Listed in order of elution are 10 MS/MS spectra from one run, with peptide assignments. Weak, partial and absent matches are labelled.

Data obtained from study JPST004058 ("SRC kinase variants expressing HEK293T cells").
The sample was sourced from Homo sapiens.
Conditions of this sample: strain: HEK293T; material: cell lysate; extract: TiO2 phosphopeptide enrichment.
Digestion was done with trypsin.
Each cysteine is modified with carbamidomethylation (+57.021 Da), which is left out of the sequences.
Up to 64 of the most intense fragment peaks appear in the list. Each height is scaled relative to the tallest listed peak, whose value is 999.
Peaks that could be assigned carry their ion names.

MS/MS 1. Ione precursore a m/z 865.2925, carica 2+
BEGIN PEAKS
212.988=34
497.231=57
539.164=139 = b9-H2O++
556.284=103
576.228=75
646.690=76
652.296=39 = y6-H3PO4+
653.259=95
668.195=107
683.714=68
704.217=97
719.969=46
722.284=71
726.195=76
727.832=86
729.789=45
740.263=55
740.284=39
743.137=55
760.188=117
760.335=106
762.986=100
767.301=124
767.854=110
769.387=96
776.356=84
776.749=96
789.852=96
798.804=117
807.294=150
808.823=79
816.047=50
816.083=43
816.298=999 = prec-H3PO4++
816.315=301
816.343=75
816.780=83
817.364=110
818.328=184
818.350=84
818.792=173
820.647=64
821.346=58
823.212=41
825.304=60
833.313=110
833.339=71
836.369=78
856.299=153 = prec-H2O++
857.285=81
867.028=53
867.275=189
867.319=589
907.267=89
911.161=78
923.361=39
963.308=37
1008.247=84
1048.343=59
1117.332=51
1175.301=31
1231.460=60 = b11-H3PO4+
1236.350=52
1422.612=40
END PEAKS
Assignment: RSHDSDDS[+79.9663]DYASS[+79.9663]K
Match confidence: 15%
Could also be: RSHDS[+79.9663]DDSDYASS[+79.9663]K (prob. 15%); RS[+79.9663]HDSDDSDYASS[+79.9663]K (prob. 5%); RSHDS[+79.9663]DDS[+79.9663]DYASSK (prob. 5%)
Positional isomers that this scan does not fully resolve.
Precursor neutral mass: 1728.570 Da

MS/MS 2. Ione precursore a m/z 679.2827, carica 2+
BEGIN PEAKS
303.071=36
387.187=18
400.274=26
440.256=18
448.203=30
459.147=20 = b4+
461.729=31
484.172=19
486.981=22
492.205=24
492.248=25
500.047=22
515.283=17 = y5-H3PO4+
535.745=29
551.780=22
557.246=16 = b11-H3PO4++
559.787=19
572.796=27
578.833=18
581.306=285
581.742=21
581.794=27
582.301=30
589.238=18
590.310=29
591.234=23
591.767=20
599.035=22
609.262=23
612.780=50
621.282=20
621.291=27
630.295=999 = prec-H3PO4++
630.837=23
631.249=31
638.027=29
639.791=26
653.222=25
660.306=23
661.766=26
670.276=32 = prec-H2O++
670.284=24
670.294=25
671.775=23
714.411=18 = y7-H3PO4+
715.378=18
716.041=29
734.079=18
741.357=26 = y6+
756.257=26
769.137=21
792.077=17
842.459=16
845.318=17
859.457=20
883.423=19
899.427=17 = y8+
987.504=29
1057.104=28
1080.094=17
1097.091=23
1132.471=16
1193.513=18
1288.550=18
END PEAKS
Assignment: S[+79.9663]GPHSAKGS[+79.9663]LEK
Match confidence: 90%
Could also be: n/a
Precursor mass error: +2.4 ppm | Intensity explained: 42% | Bonds covered: 2 of 11 | Precursor neutral mass: 1356.551 Da

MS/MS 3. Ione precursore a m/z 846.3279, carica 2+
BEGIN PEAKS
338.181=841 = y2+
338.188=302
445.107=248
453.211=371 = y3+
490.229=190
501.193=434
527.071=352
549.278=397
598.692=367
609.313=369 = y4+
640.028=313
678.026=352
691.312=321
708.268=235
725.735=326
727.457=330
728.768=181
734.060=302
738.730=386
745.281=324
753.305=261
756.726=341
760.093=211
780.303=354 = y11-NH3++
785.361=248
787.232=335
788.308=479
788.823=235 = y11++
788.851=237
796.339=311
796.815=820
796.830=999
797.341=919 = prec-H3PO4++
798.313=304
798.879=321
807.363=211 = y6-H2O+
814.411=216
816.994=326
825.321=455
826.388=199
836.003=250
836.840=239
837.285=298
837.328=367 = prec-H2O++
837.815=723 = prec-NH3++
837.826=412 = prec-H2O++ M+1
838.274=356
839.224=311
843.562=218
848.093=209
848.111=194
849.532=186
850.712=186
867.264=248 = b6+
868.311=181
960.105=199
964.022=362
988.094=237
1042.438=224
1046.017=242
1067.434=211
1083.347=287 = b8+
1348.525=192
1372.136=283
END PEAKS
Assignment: DQENHY[+79.9663]TDRDYR
Match confidence: 85%
Could also be: n/a
Precursor mass error: +2.3 ppm | Intensity explained: 25% | Bonds covered: 5 of 11 | Precursor neutral mass: 1690.641 Da

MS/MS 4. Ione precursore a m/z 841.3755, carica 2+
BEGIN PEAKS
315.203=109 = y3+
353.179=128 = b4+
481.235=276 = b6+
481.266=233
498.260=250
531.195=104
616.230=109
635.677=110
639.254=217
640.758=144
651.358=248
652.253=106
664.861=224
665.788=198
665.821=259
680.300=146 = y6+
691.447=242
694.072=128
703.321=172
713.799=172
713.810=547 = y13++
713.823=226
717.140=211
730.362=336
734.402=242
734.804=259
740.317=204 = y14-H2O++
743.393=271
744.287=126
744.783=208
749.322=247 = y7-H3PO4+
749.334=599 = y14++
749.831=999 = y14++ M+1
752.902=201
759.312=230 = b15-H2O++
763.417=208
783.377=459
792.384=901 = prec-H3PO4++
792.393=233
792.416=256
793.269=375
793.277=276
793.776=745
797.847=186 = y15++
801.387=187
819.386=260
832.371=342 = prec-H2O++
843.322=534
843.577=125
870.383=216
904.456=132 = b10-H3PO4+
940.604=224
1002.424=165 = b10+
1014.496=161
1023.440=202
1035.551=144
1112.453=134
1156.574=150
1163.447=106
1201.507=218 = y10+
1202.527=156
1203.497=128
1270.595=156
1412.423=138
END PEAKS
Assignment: SPAPGAPTRS[+79.9663]PS[+79.9663]TPAK
Match confidence: 50%
Could also be: SPAPGAPTRS[+79.9663]PST[+79.9663]PAK (prob. 30%); SPAPGAPT[+79.9663]RSPS[+79.9663]TPAK (prob. 10%); SPAPGAPT[+79.9663]RSPST[+79.9663]PAK (prob. 5%)
Positional isomers that this scan does not fully resolve.
Precursor neutral mass: 1680.736 Da

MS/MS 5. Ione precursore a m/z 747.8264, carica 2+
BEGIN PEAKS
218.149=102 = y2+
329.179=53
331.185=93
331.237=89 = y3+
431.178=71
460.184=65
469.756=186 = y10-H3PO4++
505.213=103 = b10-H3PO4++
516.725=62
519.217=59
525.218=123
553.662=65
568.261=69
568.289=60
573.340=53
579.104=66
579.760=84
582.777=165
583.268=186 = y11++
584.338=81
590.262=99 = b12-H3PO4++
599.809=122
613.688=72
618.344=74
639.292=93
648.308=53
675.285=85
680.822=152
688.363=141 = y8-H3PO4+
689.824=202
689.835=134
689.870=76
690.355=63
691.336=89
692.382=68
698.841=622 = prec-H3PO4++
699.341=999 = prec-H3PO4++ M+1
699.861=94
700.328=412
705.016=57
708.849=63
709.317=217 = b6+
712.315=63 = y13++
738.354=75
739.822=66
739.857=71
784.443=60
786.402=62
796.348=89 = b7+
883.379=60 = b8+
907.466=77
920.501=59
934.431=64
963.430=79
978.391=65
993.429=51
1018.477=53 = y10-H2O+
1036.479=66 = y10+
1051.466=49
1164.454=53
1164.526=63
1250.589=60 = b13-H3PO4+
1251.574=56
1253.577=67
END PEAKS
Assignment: AEEEHLSSS[+79.9663]GGLAK
Match confidence: 80%
Could also be: AEEEHLSS[+79.9663]SGGLAK (prob. 15%)
Positional isomers that this scan does not fully resolve.
Precursor neutral mass: 1493.638 Da

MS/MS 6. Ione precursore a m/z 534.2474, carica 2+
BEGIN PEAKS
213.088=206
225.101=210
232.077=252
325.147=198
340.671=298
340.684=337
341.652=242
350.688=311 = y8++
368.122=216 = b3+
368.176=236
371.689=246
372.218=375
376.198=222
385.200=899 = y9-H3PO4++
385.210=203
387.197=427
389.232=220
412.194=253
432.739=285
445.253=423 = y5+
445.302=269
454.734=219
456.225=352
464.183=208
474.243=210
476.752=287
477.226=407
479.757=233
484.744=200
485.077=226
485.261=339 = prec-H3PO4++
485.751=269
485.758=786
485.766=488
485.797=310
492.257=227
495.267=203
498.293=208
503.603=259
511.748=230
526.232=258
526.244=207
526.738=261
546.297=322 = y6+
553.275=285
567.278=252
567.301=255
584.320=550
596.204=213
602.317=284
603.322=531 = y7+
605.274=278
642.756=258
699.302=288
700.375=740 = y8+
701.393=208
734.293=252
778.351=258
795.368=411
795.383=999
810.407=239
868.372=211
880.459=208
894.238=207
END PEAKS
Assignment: SLS[+79.9663]PGTGGGVR
Match confidence: 85%
Could also be: S[+79.9663]LSPGTGGGVR (prob. 10%)
Positional isomers that this scan does not fully resolve.
Precursor mass error: -0.6 ppm | Intensity explained: 19% | Bonds covered: 4 of 10 | Precursor neutral mass: 1066.480 Da

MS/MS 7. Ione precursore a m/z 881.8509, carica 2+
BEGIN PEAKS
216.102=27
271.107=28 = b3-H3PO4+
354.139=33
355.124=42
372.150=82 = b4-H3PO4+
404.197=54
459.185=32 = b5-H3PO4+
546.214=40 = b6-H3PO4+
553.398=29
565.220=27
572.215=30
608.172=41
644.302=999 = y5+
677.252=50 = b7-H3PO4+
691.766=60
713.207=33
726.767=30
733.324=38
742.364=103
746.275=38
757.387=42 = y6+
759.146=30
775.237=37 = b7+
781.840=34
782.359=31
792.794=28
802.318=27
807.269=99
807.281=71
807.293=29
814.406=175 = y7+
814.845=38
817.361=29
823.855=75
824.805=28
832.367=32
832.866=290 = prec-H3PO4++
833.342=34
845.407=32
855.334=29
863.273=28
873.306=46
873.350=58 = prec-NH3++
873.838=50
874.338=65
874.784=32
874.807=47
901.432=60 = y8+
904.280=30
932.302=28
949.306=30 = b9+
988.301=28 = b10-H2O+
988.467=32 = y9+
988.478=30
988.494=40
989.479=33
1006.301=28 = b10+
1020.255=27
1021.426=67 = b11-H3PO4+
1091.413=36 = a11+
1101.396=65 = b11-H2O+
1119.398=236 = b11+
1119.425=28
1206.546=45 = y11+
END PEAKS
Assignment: S[+79.9663]NSTSSMSSGLPEQDR
Match confidence: 35%
Could also be: SNS[+79.9663]TSSMSSGLPEQDR (prob. 30%); SNSTS[+79.9663]SMSSGLPEQDR (prob. 20%); SNST[+79.9663]SSMSSGLPEQDR (prob. 10%)
Positional isomers that this scan does not fully resolve.
Precursor neutral mass: 1761.687 Da

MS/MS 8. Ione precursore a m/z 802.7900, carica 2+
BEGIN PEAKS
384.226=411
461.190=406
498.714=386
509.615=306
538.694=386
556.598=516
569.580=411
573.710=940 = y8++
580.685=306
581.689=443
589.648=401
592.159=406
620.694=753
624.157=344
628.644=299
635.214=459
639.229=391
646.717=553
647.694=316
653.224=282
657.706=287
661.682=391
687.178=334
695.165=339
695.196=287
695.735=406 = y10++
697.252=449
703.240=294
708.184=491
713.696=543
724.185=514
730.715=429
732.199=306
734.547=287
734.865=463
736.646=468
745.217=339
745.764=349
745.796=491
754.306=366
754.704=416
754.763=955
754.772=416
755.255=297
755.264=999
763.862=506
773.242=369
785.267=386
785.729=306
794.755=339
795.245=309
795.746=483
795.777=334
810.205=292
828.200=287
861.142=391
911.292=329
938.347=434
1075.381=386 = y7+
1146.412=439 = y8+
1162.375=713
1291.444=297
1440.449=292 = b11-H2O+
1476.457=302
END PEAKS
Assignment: DVDEAHY[+79.9663]AY[+79.9663]SFK
Match confidence: 85%
Could also be: n/a
Precursor mass error: +1.3 ppm | Intensity explained: 9% | Bonds covered: 3 of 11 | Precursor neutral mass: 1603.565 Da

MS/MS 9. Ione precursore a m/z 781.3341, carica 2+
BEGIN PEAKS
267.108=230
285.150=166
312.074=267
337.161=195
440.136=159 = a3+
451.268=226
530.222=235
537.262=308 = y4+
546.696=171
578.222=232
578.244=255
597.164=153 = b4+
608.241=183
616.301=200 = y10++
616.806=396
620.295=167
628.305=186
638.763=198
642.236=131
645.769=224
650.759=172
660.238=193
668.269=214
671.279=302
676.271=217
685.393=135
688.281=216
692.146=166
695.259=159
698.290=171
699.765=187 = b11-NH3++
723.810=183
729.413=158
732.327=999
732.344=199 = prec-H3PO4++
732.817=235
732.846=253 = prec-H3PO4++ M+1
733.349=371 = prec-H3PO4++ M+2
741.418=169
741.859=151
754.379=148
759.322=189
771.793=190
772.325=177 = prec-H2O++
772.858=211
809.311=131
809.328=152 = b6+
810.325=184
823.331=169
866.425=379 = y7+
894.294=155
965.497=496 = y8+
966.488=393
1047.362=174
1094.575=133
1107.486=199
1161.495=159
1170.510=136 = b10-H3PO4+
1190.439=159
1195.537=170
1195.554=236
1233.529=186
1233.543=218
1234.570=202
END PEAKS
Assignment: YS[+79.9663]HEVLSEENFK
Match confidence: 95%
Could also be: n/a
Precursor mass error: +2.5 ppm | Intensity explained: 23% | Bonds covered: 5 of 11 | Precursor neutral mass: 1560.654 Da

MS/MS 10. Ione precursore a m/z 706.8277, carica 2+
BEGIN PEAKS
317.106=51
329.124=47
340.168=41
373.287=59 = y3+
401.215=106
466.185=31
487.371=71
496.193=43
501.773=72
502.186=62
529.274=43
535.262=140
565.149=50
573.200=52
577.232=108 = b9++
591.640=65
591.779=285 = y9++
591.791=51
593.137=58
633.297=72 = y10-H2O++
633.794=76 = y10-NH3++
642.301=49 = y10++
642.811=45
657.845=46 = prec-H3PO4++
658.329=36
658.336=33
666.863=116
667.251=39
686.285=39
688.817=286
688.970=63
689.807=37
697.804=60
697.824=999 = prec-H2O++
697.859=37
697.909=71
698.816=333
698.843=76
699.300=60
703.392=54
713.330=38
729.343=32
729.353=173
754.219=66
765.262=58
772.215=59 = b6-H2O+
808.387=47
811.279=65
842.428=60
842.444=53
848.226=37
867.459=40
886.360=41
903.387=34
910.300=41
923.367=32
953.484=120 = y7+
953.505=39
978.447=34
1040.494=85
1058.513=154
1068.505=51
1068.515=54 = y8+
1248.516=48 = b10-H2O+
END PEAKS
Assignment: ETNDSY[+79.9663]HIILK
Match confidence: 98%
Could also be: n/a
Precursor mass error: +1.7 ppm | Intensity explained: 36% | Bonds covered: 6 of 10 | Precursor neutral mass: 1411.641 Da